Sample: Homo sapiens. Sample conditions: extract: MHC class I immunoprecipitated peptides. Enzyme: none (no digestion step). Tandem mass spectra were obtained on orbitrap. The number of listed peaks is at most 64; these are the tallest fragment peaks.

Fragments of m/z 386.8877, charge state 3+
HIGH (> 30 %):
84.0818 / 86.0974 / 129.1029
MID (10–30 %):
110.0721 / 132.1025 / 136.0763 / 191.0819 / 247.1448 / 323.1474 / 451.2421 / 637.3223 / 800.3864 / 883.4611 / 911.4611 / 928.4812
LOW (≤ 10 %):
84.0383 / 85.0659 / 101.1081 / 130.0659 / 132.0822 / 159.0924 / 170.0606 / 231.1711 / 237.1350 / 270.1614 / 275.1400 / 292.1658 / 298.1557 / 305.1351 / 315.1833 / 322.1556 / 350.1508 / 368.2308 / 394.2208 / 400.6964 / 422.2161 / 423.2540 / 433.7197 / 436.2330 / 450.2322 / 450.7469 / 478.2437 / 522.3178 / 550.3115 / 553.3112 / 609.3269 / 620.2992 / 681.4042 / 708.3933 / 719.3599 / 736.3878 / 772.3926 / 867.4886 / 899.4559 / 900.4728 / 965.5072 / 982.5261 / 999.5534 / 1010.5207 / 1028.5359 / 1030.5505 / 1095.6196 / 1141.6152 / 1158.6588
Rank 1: KYWKGQHVI
Confidence in the match: confident
Formula: C56H83N15O12
Monoisotopic mass: 1157.6346 Da
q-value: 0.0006
Precursor neutral mass: 1157.641 Da
Peaks accounted for:
132.10 → y1+ +I
231.17 → y2+ +V
368.23 → y3+ +H
553.31 → y5+ +GQ
681.40 → y6+ +K
867.49 → y7+ +W
1030.55 → y8+ +Y
292.17 → b2+ +KY
478.24 → b3+ +W
928.48 → b7+
275.14 → b2-NH3+
911.46 → b7-NH3+
1010.52 → b8-NH3+
101.11 → a1+
323.15 → int. GQH
422.22 → int. GQHV
451.24 → int. KGQH
84.08 → K-NH3 immonium
86.10 → L/I immonium
110.07 → H immonium
136.08 → Y immonium
159.09 → W immonium